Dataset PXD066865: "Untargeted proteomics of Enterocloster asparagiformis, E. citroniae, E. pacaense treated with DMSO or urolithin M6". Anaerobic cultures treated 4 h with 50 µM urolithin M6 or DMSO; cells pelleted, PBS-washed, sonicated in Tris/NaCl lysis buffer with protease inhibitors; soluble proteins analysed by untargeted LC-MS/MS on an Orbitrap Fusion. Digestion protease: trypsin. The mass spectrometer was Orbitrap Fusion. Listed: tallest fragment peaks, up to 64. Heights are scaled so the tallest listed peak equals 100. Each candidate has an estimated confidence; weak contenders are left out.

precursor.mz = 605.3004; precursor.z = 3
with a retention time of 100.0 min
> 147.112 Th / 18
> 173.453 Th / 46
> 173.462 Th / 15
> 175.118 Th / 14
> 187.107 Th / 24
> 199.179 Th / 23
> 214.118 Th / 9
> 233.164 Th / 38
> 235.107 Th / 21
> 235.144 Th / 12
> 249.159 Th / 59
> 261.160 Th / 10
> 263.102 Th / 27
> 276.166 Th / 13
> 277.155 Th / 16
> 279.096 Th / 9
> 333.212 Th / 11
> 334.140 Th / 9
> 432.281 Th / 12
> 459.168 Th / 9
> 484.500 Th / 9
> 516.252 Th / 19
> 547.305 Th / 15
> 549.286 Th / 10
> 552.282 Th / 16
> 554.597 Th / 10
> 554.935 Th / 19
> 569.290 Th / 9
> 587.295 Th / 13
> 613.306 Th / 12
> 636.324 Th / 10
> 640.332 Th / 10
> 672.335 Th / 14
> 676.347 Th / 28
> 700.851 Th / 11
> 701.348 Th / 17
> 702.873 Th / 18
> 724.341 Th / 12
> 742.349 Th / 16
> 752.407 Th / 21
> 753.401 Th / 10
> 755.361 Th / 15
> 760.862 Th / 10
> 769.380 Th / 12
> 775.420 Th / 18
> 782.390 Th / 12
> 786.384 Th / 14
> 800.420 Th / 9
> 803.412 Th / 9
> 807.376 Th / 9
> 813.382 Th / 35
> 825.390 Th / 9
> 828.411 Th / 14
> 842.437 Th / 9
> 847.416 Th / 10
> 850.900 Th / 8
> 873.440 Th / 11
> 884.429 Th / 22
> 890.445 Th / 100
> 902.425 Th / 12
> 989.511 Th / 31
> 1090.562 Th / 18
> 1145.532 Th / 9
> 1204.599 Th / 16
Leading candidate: IYDFANTVDVEDVK[Carboxymethyl]K
Assignment confidence: 0.70
Observed mass: 1812.879 Da
Identified fragments:
| m/z | ion |
|---|---|
| 890.45 | y7+ |
| 249.16 | a2+ |
| 989.51 | y8+ |
| 676.35 | y5+ |
| 775.42 | y6+ |
| 1090.56 | y9+ |
| 147.11 | y1+ |
| 277.16 | b2+ |
| 1204.60 | y10+ |
| 547.31 | y4+ |
| 432.28 | y3+ |
| 769.38 | y13++ |
| 724.34 | b6+ |
| 333.21 | y2+ |
| 760.86 | y13-NH3++ |
| 807.38 | b7-H2O+ |
| 825.39 | b7+ |
| 459.17 | internal-DVED |
| 334.14 | internal-DFA |
| 850.90 | y14++ |